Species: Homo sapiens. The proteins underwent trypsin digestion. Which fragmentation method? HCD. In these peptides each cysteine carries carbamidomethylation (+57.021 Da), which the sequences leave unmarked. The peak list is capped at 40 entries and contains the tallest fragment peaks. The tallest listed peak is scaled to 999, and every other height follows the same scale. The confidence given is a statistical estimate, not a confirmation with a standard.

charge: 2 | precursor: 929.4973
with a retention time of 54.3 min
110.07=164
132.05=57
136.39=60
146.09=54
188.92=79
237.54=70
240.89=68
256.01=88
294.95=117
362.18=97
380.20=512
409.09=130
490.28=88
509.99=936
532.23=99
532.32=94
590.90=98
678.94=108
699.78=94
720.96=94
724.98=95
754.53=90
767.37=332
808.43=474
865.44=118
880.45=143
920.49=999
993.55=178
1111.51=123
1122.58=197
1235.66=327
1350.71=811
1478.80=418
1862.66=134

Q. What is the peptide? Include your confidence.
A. ELHKDIEILSQTFER
Estimated probability: 99%
Close rivals: n/a

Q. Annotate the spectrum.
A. y6 (767.37), y7 (880.45), y8 (993.55), y9 (1122.58), y10 (1235.66), y11 (1350.71), y12 (1478.80), y13²⁺ (808.43), b3 (380.20), b7 (865.44), b3-H2O (362.18), b4-H2O (490.28), precursor-H2O²⁺ (920.49), imm H (110.07)

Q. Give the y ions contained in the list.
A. y6, y7, y8, y9, y10, y11, y12 and y13.

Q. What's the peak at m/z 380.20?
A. m/z 380.20 = b3; the first 3 residues (ELH), charge 1+.

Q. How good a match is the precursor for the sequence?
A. The mass error is +9.0 ppm, as the calculated m/z is 929.4889.